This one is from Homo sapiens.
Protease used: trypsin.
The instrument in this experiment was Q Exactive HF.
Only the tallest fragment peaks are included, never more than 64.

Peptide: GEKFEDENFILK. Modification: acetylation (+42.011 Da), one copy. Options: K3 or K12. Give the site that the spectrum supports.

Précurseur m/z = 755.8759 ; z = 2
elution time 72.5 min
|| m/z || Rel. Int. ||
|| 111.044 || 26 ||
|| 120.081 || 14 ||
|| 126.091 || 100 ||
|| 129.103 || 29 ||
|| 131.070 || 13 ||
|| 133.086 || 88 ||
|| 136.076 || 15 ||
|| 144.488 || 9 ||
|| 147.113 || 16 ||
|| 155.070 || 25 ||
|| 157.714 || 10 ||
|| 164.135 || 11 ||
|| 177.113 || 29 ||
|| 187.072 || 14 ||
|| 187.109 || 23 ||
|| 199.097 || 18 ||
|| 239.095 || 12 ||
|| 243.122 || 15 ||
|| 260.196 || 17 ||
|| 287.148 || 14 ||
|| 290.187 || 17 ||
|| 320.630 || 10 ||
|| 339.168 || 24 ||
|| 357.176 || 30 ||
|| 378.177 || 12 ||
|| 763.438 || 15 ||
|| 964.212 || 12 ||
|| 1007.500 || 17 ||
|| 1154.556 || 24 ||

So it is K3: GEK[Acetyl]FEDENFILK. Ion(s) b3 at 357.176, y8 at 1007.500 and y9 at 1154.556: match for K3, no match for K12.

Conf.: 0.99
Marked peaks:
147.11  y1 +K
260.20  y2 +L
763.44  y6
1007.50  y8 +ED
1154.56  y9 +F
187.07  b2 +GE
357.18  b3 +K[Acetyl]
129.10  y1-H2O
339.17  b3-H2O
120.08  Imm-F
126.09  Imm-K(ac)-NH3